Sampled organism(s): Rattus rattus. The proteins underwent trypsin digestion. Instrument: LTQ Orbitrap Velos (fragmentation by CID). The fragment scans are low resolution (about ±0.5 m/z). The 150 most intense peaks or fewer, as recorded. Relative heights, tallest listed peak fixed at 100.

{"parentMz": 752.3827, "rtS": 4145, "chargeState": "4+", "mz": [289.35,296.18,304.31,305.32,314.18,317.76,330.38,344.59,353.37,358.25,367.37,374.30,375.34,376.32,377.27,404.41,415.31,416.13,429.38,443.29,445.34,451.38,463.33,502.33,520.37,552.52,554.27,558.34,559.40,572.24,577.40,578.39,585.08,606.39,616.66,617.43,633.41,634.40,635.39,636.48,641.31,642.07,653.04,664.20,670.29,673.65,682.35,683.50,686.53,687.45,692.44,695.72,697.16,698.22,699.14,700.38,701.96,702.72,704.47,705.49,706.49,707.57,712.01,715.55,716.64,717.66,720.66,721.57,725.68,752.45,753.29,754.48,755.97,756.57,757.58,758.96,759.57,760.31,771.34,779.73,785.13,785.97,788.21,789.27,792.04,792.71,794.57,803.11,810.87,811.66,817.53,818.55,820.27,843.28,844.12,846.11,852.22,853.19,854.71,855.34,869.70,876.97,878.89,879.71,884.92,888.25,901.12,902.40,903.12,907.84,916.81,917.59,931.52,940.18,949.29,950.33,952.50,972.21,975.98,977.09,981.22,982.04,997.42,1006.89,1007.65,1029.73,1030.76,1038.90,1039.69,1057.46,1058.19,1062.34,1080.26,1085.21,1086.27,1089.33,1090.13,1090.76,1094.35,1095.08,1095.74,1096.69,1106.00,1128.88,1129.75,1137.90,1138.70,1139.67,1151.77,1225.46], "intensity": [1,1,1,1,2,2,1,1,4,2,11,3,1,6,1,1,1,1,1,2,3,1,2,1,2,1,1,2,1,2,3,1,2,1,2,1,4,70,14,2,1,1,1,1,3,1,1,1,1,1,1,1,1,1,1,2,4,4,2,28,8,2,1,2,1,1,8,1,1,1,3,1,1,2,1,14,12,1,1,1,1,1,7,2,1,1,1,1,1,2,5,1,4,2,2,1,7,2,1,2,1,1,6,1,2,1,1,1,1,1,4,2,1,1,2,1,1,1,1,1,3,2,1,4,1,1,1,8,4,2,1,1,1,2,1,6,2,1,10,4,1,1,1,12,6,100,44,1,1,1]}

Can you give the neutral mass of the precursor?
3005.502 Da, which is the difference m/z − 1.00728 multiplied by 4.

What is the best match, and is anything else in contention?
{"(+304.21)-ASGGGVPTDEEQATGLEREIM(+15.99)IAAQR": "99%"}

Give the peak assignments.
353.37 (y6++), 367.37 (b6++), 374.30 (y3), 375.34 (y3 13C), 376.32 (b1), 377.27 (b1 13C), 520.37 (b3), 577.40 (b4), 578.39 (b4 13C), 634.40 (b5), 635.39 (b5 13C), 701.96 (y12++), 705.49 (y6), 706.49 (y6 13C), 720.66 (y19-H2O+++), 758.96 (y20+++), 788.21 (y14++), 852.22 (y15++), 916.81 (y16++), 981.22 (y17++), 1038.90 (y18++), 1089.33 (y19++), 1095.08 (b19++), 1128.88 (y20-H2O++), 1137.90 (y20++)

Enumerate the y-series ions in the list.
y3, y6, y12, y14, y15, y16, y17, y18, y19 and y20.

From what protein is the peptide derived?
Cytochrome c oxidase subunit 5B, mitochondrial (Cox5b, P12075, Rattus norvegicus), residues 32 to 57.

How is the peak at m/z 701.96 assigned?
m/z 701.96 is due to y12++, that is, the last 12 residues (GLEREIMIAAQR), charge 2+.